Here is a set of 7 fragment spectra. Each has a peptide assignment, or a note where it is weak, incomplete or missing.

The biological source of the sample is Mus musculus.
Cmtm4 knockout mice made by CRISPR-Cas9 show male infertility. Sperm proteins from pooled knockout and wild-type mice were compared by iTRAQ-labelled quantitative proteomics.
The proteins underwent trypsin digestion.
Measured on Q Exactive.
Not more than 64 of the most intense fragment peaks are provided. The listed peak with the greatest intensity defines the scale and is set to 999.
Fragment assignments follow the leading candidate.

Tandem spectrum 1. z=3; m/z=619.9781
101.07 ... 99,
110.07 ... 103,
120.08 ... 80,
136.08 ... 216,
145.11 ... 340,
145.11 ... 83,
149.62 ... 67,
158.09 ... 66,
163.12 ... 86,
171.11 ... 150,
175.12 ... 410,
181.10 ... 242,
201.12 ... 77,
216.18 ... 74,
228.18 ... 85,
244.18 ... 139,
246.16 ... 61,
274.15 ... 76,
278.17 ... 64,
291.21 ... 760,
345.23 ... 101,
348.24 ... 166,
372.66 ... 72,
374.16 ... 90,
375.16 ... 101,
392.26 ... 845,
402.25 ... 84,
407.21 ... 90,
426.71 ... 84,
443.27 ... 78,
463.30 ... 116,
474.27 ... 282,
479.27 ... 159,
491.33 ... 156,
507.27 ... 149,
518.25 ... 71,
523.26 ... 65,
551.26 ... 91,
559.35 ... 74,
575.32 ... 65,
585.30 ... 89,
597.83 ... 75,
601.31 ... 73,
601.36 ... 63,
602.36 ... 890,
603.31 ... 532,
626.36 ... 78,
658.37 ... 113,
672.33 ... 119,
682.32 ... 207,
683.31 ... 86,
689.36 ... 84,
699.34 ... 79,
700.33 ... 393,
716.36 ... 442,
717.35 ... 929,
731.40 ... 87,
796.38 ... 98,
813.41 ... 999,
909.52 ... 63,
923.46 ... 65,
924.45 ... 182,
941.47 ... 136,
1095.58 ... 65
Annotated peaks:
- imm. Q, 101.07
- whole tag, 145.11
- a_1, 216.18
- b_1, 244.18
- b_2, 345.23
- y_7²⁺, 407.21
- b_3, 474.27
- a_4, 575.32
- b_4-H2O, 585.30
- b_4, 603.31
- internal PPSRED, 682.32
- a_5, 689.36
- b_5-H2O, 699.34
- b_5-NH3, 700.33
- y_6, 716.36
- b_5, 717.35
- y_7, 813.41
- y_8-H2O, 923.46
- y_8-NH3, 924.45
- y_8, 941.47
Peptide: [+144.1021]-VTEENPTQPPSREDL picked at isotope +2 (confident, 99%)
Modifications: an iTRAQ 4-plex tag on the N-terminus; Calculated mass: 1854.9081 Da; Bond coverage: 8 of 14; Protein's organism: Mus musculus; Residues whose order the peaks leave open: P6-T7, P10-L15

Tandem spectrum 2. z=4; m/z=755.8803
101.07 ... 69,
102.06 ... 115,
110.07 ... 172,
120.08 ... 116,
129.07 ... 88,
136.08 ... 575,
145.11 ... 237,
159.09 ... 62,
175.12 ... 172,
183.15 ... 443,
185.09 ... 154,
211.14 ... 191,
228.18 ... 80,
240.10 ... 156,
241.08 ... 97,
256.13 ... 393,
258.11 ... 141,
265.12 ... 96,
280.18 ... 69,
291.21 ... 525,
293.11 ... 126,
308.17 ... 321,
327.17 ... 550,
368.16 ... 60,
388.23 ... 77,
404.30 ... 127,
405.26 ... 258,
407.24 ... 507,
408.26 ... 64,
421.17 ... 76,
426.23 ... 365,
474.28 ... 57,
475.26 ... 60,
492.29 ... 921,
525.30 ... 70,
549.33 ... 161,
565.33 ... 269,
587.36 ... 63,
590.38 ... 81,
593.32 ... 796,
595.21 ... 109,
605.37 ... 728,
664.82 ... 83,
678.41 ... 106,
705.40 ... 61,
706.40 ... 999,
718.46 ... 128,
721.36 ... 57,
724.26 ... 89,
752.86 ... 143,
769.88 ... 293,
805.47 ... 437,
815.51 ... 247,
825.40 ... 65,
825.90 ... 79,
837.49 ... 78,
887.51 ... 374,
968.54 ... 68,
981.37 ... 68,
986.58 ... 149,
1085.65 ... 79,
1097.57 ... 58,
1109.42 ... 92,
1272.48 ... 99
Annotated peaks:
- imm. Q, 101.07
- imm. E, 102.06
- imm. Y, 136.08
- whole tag, 145.11
- imm. W, 159.09
- internal PL-CO, 183.15
- internal PL, 211.14
- internal EQ-H2O, 240.10
- internal EQ, 258.11
- internal YE-CO, 265.12
- a_1, 280.18
- y_1, 291.21
- internal YE, 293.11
- b_1, 308.17
- y_2-NH3, 388.23
- y_2, 405.26
- b_2, 407.24
- y_6²⁺, 408.26
- internal YEQ, 421.17
- internal QPLS, 426.23
- y_3-H2O, 474.28
- y_3-NH3, 475.26
- y_3, 492.29
- internal PILSN, 525.30
- a_3, 565.33
- y_4-H2O, 587.36
- b_3, 593.32
- internal PLSC[+57.0215]D[+21.9819], 595.21
- y_4, 605.37
- y_10²⁺, 664.82
- a_4, 678.41
- b_4, 706.40
- y_5, 718.46
- y_11²⁺, 721.36
- internal PLSC[+57.0215]D[+21.9819]E, 724.26
- y_12²⁺, 769.88
- b_5, 805.47
- y_6, 815.51
- y_13-NH3²⁺, 825.40
- y_13-NH3²⁺ iso1, 825.90
- b_6, 968.54
- b_7, 1097.57
Peptide: [+144.1021]-YVWLVYEQEQPLSC[+57.0215]DEPILSNK[+144.1021] with a sodium ion in place of a proton (+21.982 Da); the site is not settled (probable, 90%)
Protein's organism: Mus musculus

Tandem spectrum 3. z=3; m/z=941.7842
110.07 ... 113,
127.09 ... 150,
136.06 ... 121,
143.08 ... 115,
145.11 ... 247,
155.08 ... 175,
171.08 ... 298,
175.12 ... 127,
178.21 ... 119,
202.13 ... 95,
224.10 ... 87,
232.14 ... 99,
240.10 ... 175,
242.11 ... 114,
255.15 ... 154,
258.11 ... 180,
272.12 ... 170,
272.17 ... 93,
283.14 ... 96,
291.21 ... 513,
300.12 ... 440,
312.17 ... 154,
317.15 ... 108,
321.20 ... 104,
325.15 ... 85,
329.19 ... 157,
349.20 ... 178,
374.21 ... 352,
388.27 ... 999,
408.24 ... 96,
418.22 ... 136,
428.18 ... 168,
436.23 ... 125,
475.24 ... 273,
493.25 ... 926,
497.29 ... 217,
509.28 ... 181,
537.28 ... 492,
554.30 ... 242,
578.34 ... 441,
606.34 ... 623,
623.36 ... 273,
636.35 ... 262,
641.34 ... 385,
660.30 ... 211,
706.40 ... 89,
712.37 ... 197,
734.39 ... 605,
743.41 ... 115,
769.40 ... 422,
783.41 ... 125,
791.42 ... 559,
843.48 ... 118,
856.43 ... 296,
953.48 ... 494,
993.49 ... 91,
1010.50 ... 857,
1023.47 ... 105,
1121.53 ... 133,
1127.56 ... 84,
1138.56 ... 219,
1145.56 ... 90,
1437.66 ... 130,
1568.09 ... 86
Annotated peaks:
- internal GP-CO, 127.09
- internal P[+15.9949]G-CO, 143.08
- whole tag, 145.11
- internal GP, 155.08
- internal P[+15.9949]G, 171.08
- y_1, 175.12
- b_1, 202.13
- internal GSP-H2O, 224.10
- internal EQ-H2O, 240.10
- internal GSP, 242.11
- y_2-NH3, 255.15
- internal EQ, 258.11
- y_2, 272.17
- internal QGP, 283.14
- internal P[+15.9949]GE, 300.12
- y_3-NH3, 312.17
- a_2, 321.20
- internal GPP[+15.9949]G, 325.15
- y_3, 329.19
- b_2, 349.20
- a_3, 408.24
- b_3-H2O, 418.22
- internal P[+15.9949]GEQ, 428.18
- b_3, 436.23
- b_4-H2O, 475.24
- b_4, 493.25
- y_5, 497.29
- y_6-NH3, 537.28
- y_6, 554.30
- a_5, 578.34
- b_5, 606.34
- y_7, 641.34
- a_6, 706.40
- y_8, 712.37
- b_6, 734.39
- y_9, 769.40
- b_7, 791.42
- y_10, 856.43
- y_11, 953.48
- y_12, 1010.50
- y_13-NH3, 1121.53
- b_11-H2O, 1127.56
- y_13, 1138.56
- b_11, 1145.56
- y_16, 1437.66
Peptide: [+144.1021]-GFSGLQGPP[+15.9949]GSPGSP[+15.9949]GEQGPSGASGPAGPR (possible, 55%) / [+144.1021]-GFSGLQGPP[+15.9949]GSP[+15.9949]GSPGEQGPSGASGPAGPR (unlikely, 10%)

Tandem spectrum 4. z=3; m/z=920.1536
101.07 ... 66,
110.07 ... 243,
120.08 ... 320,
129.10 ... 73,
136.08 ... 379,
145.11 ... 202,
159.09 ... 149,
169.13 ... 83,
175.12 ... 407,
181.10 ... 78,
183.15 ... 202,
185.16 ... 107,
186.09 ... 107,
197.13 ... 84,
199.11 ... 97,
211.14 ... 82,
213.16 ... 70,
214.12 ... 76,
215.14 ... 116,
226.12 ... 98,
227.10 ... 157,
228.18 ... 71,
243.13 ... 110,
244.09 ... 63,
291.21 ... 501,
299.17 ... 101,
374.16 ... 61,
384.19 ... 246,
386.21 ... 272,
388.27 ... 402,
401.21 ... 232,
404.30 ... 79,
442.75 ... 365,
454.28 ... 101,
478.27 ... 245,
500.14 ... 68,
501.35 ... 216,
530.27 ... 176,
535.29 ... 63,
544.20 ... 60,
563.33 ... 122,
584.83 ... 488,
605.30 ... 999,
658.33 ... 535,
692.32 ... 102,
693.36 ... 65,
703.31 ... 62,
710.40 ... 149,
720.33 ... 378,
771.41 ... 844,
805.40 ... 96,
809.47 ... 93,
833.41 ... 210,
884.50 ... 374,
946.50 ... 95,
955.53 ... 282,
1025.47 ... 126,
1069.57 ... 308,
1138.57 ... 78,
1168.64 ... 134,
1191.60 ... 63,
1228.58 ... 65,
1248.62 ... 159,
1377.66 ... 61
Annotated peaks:
- imm. Q, 101.07
- imm. F, 120.08
- whole tag, 145.11
- y_1, 175.12
- internal VL-CO, 185.16
- internal AN, 186.09
- internal TL-H2O, 197.13
- internal PE-CO, 199.11
- internal VL, 213.16
- internal NV, 214.12
- internal TL, 215.14
- internal PE, 227.10
- internal LE, 243.13
- internal EGG, 244.09
- internal LAN, 299.17
- y_3-NH3, 384.19
- y_3, 401.21
- b_3, 530.27
- y_5, 605.30
- b_4, 658.33
- y_6-NH3, 703.31
- y_6, 720.33
- b_5, 771.41
- y_7, 833.41
- b_6, 884.50
- y_8, 946.50
- b_7, 955.53
- b_8, 1069.57
- b_9, 1168.64
- y_11, 1191.60
- y_12, 1248.62
- y_13, 1377.66
Peptide: [+144.1021]-QQEQLLANVVLEGGSTLIN[+0.9840]GFPER picked at isotope +1 (probable, 90%)
Modifications: an iTRAQ 4-plex tag on the N-terminus and deamidation on N19; Calculated mass: 2756.4467 Da; Bond coverage: 16 of 23; Protein's organism: Mus musculus; Residues whose order the peaks leave open: Q1-E3, V10-L11, G14-T16, G20-F21, P22-E23

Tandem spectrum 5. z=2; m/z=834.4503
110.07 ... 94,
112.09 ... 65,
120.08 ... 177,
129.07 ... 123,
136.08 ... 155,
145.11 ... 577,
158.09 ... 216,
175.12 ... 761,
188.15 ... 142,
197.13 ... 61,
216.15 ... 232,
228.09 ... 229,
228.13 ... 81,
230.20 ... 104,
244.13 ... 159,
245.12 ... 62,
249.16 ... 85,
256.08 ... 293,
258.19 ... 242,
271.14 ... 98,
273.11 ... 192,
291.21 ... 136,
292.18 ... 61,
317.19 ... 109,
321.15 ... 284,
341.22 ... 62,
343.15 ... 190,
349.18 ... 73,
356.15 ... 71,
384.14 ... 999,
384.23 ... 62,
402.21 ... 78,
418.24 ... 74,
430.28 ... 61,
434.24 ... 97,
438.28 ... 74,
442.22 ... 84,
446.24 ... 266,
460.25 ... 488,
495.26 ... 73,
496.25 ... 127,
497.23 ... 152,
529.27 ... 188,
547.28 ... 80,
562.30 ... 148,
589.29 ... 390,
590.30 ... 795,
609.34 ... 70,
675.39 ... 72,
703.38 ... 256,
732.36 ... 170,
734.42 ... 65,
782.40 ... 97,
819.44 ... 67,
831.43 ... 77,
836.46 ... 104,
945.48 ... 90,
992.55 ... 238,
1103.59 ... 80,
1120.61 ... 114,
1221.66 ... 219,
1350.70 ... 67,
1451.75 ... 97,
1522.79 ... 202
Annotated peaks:
- imm. R-NH3, 112.09
- imm. F, 120.08
- whole tag, 145.11
- y_1-NH3, 158.09
- y_1, 175.12
- a_1, 188.15
- b_1, 216.15
- y_2-NH3, 245.12
- internal GVN, 271.14
- b_2, 317.19
- internal NLL, 341.22
- y_3, 349.18
- internal GVNL, 384.23
- a_3, 418.24
- b_3, 446.24
- y_4, 496.25
- b_4-H2O, 529.27
- b_4, 547.28
- y_5, 609.34
- b_6, 732.36
- y_7-NH3, 819.44
- b_7, 831.43
- y_7, 836.46
- b_8, 945.48
- y_9, 992.55
- y_10-NH3, 1103.59
- y_10, 1120.61
- y_11, 1221.66
- y_12, 1350.70
- y_13, 1451.75
Peptide: [+144.1021]-ATETQGVNLLFSSR picked at isotope +1 (confident, 99%)
Modifications: an iTRAQ 4-plex tag on the N-terminus; Calculated mass: 1665.8808 Da; Bond coverage: 12 of 13; Residues whose order the peaks leave open: none

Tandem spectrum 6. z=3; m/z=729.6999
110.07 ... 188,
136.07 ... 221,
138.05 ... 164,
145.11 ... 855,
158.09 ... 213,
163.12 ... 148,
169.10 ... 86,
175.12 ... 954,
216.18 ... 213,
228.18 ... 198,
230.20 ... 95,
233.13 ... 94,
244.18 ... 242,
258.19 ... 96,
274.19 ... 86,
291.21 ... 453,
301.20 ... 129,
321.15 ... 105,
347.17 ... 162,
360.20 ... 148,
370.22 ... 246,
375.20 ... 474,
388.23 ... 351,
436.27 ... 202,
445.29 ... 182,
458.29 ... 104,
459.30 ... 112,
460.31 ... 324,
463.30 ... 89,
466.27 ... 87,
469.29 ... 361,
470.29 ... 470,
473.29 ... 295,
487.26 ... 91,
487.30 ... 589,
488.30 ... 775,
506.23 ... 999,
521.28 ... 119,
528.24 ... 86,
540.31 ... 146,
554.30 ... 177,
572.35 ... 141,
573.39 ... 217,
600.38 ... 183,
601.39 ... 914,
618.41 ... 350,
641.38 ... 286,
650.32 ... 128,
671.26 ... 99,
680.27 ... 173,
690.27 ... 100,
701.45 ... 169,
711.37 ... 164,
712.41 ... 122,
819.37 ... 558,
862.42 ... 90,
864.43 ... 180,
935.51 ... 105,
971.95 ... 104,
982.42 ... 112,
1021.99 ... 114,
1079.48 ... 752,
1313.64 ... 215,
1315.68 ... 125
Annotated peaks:
- imm. Y, 136.07
- whole tag, 145.11
- y_1-NH3, 158.09
- y_1, 175.12
- a_1, 216.18
- b_1, 244.18
- b_2, 301.20
- y_3, 375.20
- a_3, 436.27
- b_4, 521.28
- b_8²⁺, 554.30
- b_5, 650.32
- y_7, 819.37
- y_16²⁺, 971.95
- y_8, 982.42
- y_9, 1079.48
Peptide: [+144.1021]-VGYGEQGK[+144.1021]PYPMTDAER picked at isotope +1 (confident, 99%)
Modifications: an iTRAQ 4-plex tag on the N-terminus and an iTRAQ 4-plex tag on K8; Calculated mass: 2185.0717 Da; Bond coverage: 9 of 16; Protein's organism: Mus musculus; Residues whose order the peaks leave open: Y3-G4, Q6-K8, P11-D14, A15-E16

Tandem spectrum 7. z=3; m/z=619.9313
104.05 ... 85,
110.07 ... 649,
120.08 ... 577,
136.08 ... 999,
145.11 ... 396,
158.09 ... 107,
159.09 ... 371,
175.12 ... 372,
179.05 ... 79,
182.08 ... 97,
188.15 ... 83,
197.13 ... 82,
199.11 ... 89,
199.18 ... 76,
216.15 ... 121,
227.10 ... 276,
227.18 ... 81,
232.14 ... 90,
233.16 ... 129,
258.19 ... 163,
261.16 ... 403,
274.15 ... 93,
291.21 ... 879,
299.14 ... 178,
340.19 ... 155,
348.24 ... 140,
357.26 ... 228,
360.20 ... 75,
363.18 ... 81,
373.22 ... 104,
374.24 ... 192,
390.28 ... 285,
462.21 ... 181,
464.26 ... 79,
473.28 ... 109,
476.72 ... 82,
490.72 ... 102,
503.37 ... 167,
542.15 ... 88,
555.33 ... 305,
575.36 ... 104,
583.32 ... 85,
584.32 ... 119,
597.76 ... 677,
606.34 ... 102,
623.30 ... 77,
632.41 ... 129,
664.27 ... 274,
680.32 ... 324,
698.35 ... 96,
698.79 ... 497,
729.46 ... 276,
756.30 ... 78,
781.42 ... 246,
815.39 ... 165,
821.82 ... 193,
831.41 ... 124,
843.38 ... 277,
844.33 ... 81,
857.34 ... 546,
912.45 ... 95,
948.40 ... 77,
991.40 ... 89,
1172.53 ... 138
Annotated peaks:
- imm. M, 104.05
- imm. F, 120.08
- imm. Y, 136.08
- whole tag, 145.11
- y_1-NH3, 158.09
- imm. W, 159.09
- y_1, 175.12
- a_1, 188.15
- b_1, 216.15
- y_2, 232.14
- y_3, 363.18
- b_3, 462.21
- y_11²⁺, 698.79
- y_12²⁺, 756.30
- y_13²⁺, 821.82
- y_9, 1172.53
Peptide: [+144.1021]-AMDSDWFAQNYMGR with a sodium ion in place of a proton (+21.982 Da); the site is not settled (probable, 90%)
Protein's organism: Mus musculus